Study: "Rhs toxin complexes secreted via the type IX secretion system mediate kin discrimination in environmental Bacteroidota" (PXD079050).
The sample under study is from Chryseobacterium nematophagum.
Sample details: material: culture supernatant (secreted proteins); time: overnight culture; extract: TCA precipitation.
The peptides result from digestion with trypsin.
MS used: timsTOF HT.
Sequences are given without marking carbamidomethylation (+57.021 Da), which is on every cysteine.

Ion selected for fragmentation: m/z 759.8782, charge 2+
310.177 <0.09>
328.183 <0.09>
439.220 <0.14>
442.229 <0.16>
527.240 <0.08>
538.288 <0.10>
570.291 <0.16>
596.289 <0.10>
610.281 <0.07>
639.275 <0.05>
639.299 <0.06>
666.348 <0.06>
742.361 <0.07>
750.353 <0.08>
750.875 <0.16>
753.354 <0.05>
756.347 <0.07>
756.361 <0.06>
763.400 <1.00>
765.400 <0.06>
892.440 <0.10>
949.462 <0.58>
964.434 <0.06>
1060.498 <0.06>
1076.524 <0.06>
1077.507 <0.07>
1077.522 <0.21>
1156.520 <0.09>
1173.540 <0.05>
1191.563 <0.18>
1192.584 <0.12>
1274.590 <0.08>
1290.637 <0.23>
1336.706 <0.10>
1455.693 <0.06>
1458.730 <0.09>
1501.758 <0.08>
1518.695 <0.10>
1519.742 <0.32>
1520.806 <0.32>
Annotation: y2 at 310.177, y3 at 439.220, y4 at 538.288, y5 at 666.348, y6 at 763.400, y7 at 892.440, y8 at 949.462, y9 at 1077.522, y10 at 1191.563, y10^2 at 596.289, y11 at 1290.637, b3 at 328.183, b4 at 442.229, b5 at 570.291, b7 at 756.347, y9-NH3 at 1060.498, y10-H2O at 1173.540, b6-NH3 at 610.281, b9-NH3 at 964.434, parent-H2O^2 at 750.875
Shortlist:
- VEVNQGQ(deam)PQVEYK: high, 99%
Elemental formula: C66H103N17O24
Calculated monoisotopic mass: 1517.7362 Da
Precursor mass error: +3.7 ppm
Share of listed intensity explained: 65%
Bonds covered: 10 of 12
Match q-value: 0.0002
From protein: Elongation factor G (fusA, A0A3M7LG00)
Protein positions: 483-495
Protein's organism: Chryseobacterium nematophagum